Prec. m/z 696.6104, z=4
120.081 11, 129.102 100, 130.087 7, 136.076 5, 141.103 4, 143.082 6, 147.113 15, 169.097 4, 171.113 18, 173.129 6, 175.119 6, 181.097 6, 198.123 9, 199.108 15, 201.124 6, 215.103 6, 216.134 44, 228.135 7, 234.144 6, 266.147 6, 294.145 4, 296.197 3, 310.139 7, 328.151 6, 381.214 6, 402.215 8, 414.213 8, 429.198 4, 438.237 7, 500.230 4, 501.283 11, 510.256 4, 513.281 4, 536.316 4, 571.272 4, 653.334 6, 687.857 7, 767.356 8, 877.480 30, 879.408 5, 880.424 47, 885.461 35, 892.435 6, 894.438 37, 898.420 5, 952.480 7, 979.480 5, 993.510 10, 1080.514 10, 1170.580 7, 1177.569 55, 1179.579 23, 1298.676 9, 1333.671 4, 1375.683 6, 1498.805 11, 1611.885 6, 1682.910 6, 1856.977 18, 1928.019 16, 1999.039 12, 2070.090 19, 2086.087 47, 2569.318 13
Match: [Acetyl]-ATPTETAAAASSALTVKDVAPHDFNKK
Posterior probability: 99%
Not ruled out: none close
Modified residues: acetylation on the N-terminus | Formula: C121H195N33O42 | Explained intensity: 39% | Cleavages seen: 13 of 26 | Organism: Brachypodium distachyon | Observed mass: 2782.412 Da | Order not fixed by the main ion series: A1-T2, P3-A7, T15-V16, D18-A20, P21-D23, F24-K26
Marked peaks: 120.081 = Imm-F; 129.102 = y1-18; 130.087 = y1-17; 147.113 = y1; 215.103 = b2; 294.145 = b3-18; 310.139 = int. PTE-18; 328.151 = int. PTE; 429.198 = int. TPTE; 500.230 = int. PTETA; 536.316 = y4; 571.272 = int. PTETAA; 767.356 = b8-18; 885.461 = y7; 1170.580 = y10; 1298.676 = y11; 1498.805 = y13; 1611.885 = y14; 1682.910 = y15; 1856.977 = y17; 1928.019 = y18; 1999.039 = y19; 2070.090 = y20; 2569.318 = y25

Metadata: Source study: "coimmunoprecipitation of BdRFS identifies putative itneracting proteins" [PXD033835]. The sample was obtained from Brachypodium distachyon. Protease used: trypsin. Recorded on Q Exactive HF. Fragments with a clear isotope pattern were recalculated as singly charged ions.